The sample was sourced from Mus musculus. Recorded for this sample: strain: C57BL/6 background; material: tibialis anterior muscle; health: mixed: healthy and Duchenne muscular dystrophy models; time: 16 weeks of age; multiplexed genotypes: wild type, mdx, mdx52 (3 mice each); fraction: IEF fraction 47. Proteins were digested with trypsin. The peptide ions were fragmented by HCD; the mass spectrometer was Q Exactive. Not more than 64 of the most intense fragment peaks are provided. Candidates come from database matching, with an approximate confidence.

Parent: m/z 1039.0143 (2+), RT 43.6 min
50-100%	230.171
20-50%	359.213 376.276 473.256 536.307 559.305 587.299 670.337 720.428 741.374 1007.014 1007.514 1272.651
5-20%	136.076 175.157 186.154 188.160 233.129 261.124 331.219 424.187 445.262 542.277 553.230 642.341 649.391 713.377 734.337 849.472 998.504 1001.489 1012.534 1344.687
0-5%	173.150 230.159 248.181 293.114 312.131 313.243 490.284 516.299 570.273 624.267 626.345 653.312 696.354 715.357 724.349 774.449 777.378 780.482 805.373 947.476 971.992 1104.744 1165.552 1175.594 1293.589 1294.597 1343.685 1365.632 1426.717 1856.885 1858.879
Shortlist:
1. (tmt)-ENNM(ox)APYYEALC(cam)K(tmt) (prob. 99%)
Formula: C85[13C]8H143N19[15N]2O28S2 | Calculated monoisotopic mass: 2076.0062 Da | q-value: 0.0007 | Taxon: Mus musculus | Observed mass: 2076.014 Da | Order not shown by the fragments: none
Annotation: 376.276 y1 +K(tmt), 536.307 y2 +C(cam), 649.391 y3 +L, 720.428 y4 +A, 849.472 y5 +E, 1012.534 y6 +Y, 1175.594 y7 +Y, 1272.651 y8 +P, 1343.685 y9 +A, 359.213 b1 +(tmt)-E, 473.256 b2 +N, 587.299 b3 +N, 734.337 b4 +M(ox), 805.373 b5 +A, 1426.717 y10-CH4SO, 570.273 b3-NH3, 670.337 b4-CH4SO, 741.374 b5-CH4SO, 1001.489 b7-CH4SO, 1293.589 b9-CH4SO, 331.219 a1, 445.262 a2, 559.305 a3, 777.378 a5, 1007.014 precursor-CH4SO 2+, 233.129 int(PY-CO), 261.124 int(PY), 293.114 int(YE), 424.187 int(PYY), 553.230 int(PYYE), 624.267 int(PYYEA), 136.076 immonium Y, 230.171 tag ion, 1007.514 precursor-CH4SO 2+ iso1, 1294.597 b9-CH4SO iso1, 1344.687 y9 iso1